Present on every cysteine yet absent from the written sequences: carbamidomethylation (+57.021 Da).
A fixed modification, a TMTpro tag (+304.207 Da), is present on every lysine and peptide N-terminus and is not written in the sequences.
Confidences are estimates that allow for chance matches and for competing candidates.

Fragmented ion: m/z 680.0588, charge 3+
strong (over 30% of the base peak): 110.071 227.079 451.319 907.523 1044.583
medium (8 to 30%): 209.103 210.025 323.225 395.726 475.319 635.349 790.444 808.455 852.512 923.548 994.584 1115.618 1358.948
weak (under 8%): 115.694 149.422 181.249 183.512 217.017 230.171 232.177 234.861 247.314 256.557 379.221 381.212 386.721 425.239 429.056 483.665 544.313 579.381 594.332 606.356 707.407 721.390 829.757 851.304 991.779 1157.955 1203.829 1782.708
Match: GLMTTVHAATATQK
Probability correct: 0.99
Next best: nothing close
PTMs: only the fixed ones; Elemental formula: C76[13C]14H154N20[15N]4O26S; Calculated monoisotopic mass: 2037.1538 Da; Precursor mass error: +0.4 ppm; Bond coverage: 10 of 13; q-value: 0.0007; Precursor neutral mass: 2037.155 Da; Order not shown by the fragments: G1-L2, T10-T12
Fragment matches: H immonium at 110.07; HA internal at 209.10; y1 at 451.32; b2 at 475.32; y2 at 579.38; b3 at 606.36; b10-H2O^2+ at 635.35; b4 at 707.41; b12-H2O^2+ at 721.39; b5-H2O at 790.44; b5 at 808.46; y5 at 852.51; b6 at 907.52; y6 at 923.55; y7 at 994.58; b7 at 1044.58; b8 at 1115.62

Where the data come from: Peptides were generated by digestion with trypsin. The instrument in this experiment was Orbitrap Exploris 480. Processing: isotope clusters collapsed and converted to charge 1; other peaks left as measured.